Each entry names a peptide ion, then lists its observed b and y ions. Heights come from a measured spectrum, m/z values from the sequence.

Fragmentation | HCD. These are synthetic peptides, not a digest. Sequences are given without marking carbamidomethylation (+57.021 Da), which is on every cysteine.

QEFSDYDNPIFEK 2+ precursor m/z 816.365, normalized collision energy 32
#1 147.11 ; intensité 100 [y1]
#2 258.11 ; intensité 57 [b2]
#3 276.16 ; intensité 27 [y2]
#4 405.18 ; intensité 13 [b3]
#5 423.22 ; intensité 75 [y3]
#6 633.36 ; intensité 89 [y5]
#7 747.40 ; intensité 32 [y6]
#8 862.43 ; intensité 39 [y7]
#9 1025.49 ; intensité 44 [y8]
#10 1140.52 ; intensité 23 [y9]
#11 1227.55 ; intensité 41 [y10]
#12 1374.62 ; intensité 46 [y11]

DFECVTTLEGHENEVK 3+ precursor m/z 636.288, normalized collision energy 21
#1 147.11 ; intensité 3 [y1]
#2 246.18 ; intensité 4 [y2]
#3 263.10 ; intensité 38 [b2]
#4 392.15 ; intensité 13 [b3]
#5 406.70 ; intensité 2 [y7 2+]
#6 471.22 ; intensité 2 [y8 2+]
#7 489.27 ; intensité 1 [y4]
#8 527.76 ; intensité 3 [y9 2+]
#9 552.18 ; intensité 4 [b4]
#10 578.29 ; intensité 7 [y10 2+]
#11 618.31 ; intensité 3 [y5]
#12 628.81 ; intensité 45 [y11 2+]
#13 651.24 ; intensité 2 [b5]
#14 678.34 ; intensité 31 [y12 2+]
#15 752.29 ; intensité 1 [b6]
#16 755.37 ; intensité 1 [y6]
#17 758.36 ; intensité 72 [y13 2+]
#18 812.39 ; intensité 2 [y7]
#19 822.88 ; intensité 100 [y14 2+]
#20 831.34 ; intensité 1 [b14 2+]
#21 941.43 ; intensité 2 [y8]
#22 1054.52 ; intensité 1 [y9]
#23 1155.56 ; intensité 1 [y10]
#24 1256.61 ; intensité 1 [y11]

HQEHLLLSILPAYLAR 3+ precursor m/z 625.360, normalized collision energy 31
#1 175.12 ; intensité 5 [y1]
#2 246.16 ; intensité 1 [y2]
#3 266.12 ; intensité 2 [b2]
#4 266.62 ; intensité 4 [b4 2+]
#5 323.16 ; intensité 20 [b5 2+]
#6 345.70 ; intensité 20 [y6 2+]
#7 359.24 ; intensité 1 [y3]
#8 379.70 ; intensité 24 [b6 2+]
#9 395.17 ; intensité 1 [b3]
#10 402.24 ; intensité 3 [y7 2+]
#11 436.24 ; intensité 17 [b7 2+]
#12 479.76 ; intensité 27 [b8 2+]
#13 522.30 ; intensité 10 [y4]
#14 532.23 ; intensité 10 [b4]
#15 536.30 ; intensité 2 [b9 2+]
#16 592.84 ; intensité 2 [b10 2+]
#17 593.34 ; intensité 9 [y5]
#18 645.31 ; intensité 12 [b5]
#19 690.39 ; intensité 100 [y6]
#20 758.39 ; intensité 9 [b6]
#21 803.48 ; intensité 19 [y7]
#22 871.48 ; intensité 6 [b7]
#23 916.56 ; intensité 6 [y8]
#24 958.51 ; intensité 7 [b8]
#25 1003.59 ; intensité 14 [y9]
#26 1071.59 ; intensité 3 [b9]
#27 1116.68 ; intensité 7 [y10]
#28 1184.68 ; intensité 2 [b10]
#29 1229.76 ; intensité 1 [y11]

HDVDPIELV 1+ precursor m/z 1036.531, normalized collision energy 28
#1 253.09 ; intensité 27 [b2]
#2 352.16 ; intensité 19 [b3]
#3 467.19 ; intensité 100 [b4]
#4 564.24 ; intensité 7 [b5]
#5 570.35 ; intensité 25 [y5]
#6 677.33 ; intensité 33 [b6]
#7 685.38 ; intensité 10 [y6]
#8 806.37 ; intensité 73 [b7]
#9 919.45 ; intensité 72 [b8]

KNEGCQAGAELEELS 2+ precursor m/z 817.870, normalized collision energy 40
#1 106.05 ; intensité 23 [y1]
#2 219.13 ; intensité 39 [y2]
#3 394.67 ; intensité 11 [b7 2+]
#4 423.18 ; intensité 17 [b8 2+]
#5 429.21 ; intensité 12 [b4]
#6 458.70 ; intensité 11 [b9 2+]
#7 477.22 ; intensité 4 [y4]
#8 523.22 ; intensité 8 [b10 2+]
#9 589.24 ; intensité 22 [b5]
#10 717.30 ; intensité 32 [b6]
#11 788.34 ; intensité 42 [b7]
#12 845.36 ; intensité 40 [b8]
#13 916.39 ; intensité 55 [b9]
#14 1045.44 ; intensité 100 [b10]
#15 1158.52 ; intensité 16 [b11]
#16 1287.56 ; intensité 9 [b12]

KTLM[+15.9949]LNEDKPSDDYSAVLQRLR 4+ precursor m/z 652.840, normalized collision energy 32
#1 175.12 ; intensité 33 [y1]
#2 230.15 ; intensité 4 [b2]
#3 288.20 ; intensité 7 [y2]
#4 343.23 ; intensité 3 [y5 2+]
#5 343.23 ; intensité 3 [b3]
#6 471.80 ; intensité 2 [y8 2+]
#7 490.27 ; intensité 2 [b4]
#8 507.27 ; intensité 28 [y13 3+]
#9 549.97 ; intensité 9 [y14 3+]
#10 553.33 ; intensité 27 [y9 2+]
#11 588.31 ; intensité 4 [y15 3+]
#12 603.35 ; intensité 2 [b5]
#13 610.84 ; intensité 17 [y10 2+]
#14 631.32 ; intensité 5 [y16 3+]
#15 668.35 ; intensité 10 [y11 2+]
#16 669.34 ; intensité 6 [y17 3+]
#17 707.03 ; intensité 4 [y18 3+]
#18 711.87 ; intensité 27 [y12 2+]
#19 717.40 ; intensité 5 [b6]
#20 752.35 ; intensité 6 [b13 2+]
#21 756.04 ; intensité 4 [y19 3+]
#22 760.40 ; intensité 100 [y13 2+]
#23 793.74 ; intensité 5 [y20 3+]
#24 824.44 ; intensité 9 [y14 2+]
#25 827.42 ; intensité 8 [y21 3+]
#26 846.44 ; intensité 5 [b7]
#27 881.96 ; intensité 5 [y15 2+]
#28 946.48 ; intensité 4 [y16 2+]
#29 961.47 ; intensité 7 [b8]
#30 962.45 ; intensité 3 [b17 2+]
#31 1003.50 ; intensité 3 [y17 2+]
#32 1060.04 ; intensité 3 [y18 2+]

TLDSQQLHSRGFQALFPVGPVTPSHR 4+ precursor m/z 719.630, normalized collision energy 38
#1 175.12 ; intensité 25 [y1]
#2 215.14 ; intensité 15 [b2]
#3 248.63 ; intensité 10 [y4 2+]
#4 299.16 ; intensité 3 [y5 2+]
#5 312.18 ; intensité 7 [y2]
#6 330.17 ; intensité 7 [b3]
#7 397.22 ; intensité 8 [y7 2+]
#8 399.21 ; intensité 8 [y3]
#9 417.20 ; intensité 2 [b4]
#10 425.73 ; intensité 8 [y8 2+]
#11 496.26 ; intensité 73 [y4]
#12 523.79 ; intensité 6 [y10 2+]
#13 523.93 ; intensité 3 [b14 3+]
#14 597.31 ; intensité 58 [y5]
#15 612.31 ; intensité 5 [b11 2+]
#16 673.32 ; intensité 4 [b6]
#17 685.84 ; intensité 11 [b12 2+]
#18 696.38 ; intensité 22 [y6]
#19 697.37 ; intensité 9 [y19 3+]
#20 749.87 ; intensité 51 [b13 2+]
#21 760.40 ; intensité 3 [b21 3+]
#22 785.39 ; intensité 100 [b14 2+]
#23 786.40 ; intensité 40 [b7]
#24 793.43 ; intensité 35 [y7]
#25 820.44 ; intensité 4 [y22 3+]
#26 841.93 ; intensité 45 [b15 2+]
#27 850.45 ; intensité 71 [y8]
#28 915.47 ; intensité 13 [b16 2+]
#29 949.52 ; intensité 14 [y9]
#30 1010.49 ; intensité 3 [b9]
#31 1046.57 ; intensité 17 [y10]